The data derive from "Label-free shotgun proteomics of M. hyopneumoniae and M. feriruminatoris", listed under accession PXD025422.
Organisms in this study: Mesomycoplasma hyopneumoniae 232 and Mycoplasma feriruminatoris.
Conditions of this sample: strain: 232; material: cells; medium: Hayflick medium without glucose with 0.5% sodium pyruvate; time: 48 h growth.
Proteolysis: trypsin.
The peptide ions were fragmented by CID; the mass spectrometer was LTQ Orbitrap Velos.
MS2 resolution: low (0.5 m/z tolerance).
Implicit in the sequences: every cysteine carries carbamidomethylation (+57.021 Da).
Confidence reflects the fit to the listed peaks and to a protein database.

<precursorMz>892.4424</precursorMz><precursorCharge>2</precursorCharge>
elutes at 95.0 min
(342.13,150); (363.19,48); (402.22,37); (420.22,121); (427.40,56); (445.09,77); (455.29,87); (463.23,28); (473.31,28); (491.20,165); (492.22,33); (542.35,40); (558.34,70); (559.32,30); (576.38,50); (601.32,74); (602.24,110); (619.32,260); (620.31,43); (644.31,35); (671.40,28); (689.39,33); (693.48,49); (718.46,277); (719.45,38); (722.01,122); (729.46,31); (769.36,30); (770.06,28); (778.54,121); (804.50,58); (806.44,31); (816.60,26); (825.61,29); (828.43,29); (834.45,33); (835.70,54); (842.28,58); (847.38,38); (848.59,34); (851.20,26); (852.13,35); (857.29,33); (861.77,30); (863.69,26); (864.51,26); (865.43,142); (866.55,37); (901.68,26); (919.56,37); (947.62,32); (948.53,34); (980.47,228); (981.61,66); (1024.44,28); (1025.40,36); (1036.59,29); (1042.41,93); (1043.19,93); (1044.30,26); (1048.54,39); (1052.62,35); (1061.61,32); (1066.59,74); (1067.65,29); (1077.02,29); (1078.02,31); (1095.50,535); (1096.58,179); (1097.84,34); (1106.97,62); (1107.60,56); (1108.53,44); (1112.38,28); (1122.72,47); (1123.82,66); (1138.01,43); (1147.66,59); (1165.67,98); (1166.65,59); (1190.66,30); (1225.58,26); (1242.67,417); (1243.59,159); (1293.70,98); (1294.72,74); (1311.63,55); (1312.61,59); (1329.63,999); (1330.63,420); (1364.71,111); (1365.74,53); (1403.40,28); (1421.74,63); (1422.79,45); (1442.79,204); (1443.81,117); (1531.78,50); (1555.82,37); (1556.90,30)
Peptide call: VEIISFDDFVQAGSEK
Match confidence: confident
Formula: C80H122N18O28; Error: +1.5 ppm; Matched intensity: 77%; Backbone bonds with an ion: 12 of 15; Organism: Mesomycoplasma hyopneumoniae; Order not shown by the fragments: V1-E2, S14-K16
Labelled peaks: 1329.63 = y12 | 1095.50 = y10 | 1330.63 = y12 M+1 | 1242.67 = y11 | 718.46 = y7 | 619.32 = y6 | 980.47 = y9 | 1442.79 = y13 | 1096.58 = y10 M+1 | 491.20 = y5 | 1243.59 = y11 M+1 | 342.13 = b3 | 865.43 = y8 | 722.01 = y13^2 | 778.54 = y14^2 | 420.22 = y4 | 1443.81 = y13 M+1 | 1364.71 = b12 | 602.24 = y6-17 | 1165.67 = b10 | 1293.70 = b11 | 455.29 = b4 | 601.32 = y6-18 | 1294.72 = b11 M+1 | 1066.59 = b9 | 981.61 = y9 M+1 | 1421.74 = b13 | 1147.66 = b10-18 | 1166.65 = b10 M+1 | 1312.61 = y12-17 | 804.50 = b7 | 427.40 = a4 | 1311.63 = y12-18 | 1365.74 = b12 M+1 | 363.19 = y3 | 1422.79 = b13 M+1 | 620.31 = y6 M+1 | 542.35 = b5 | 1048.54 = b9-18 | 719.45 = y7 M+1 | 847.38 = y8-18 | 402.22 = y4-18 | 919.56 = b8 | 1555.82 = y14 | 866.55 = y8 M+1 | 492.22 = y5 M+1 | 689.39 = b6 | 1556.90 = y14 M+1 | 1067.65 = b9 M+1 | 671.40 = b6-18 | 473.31 = y5-18 | 1225.58 = y11-17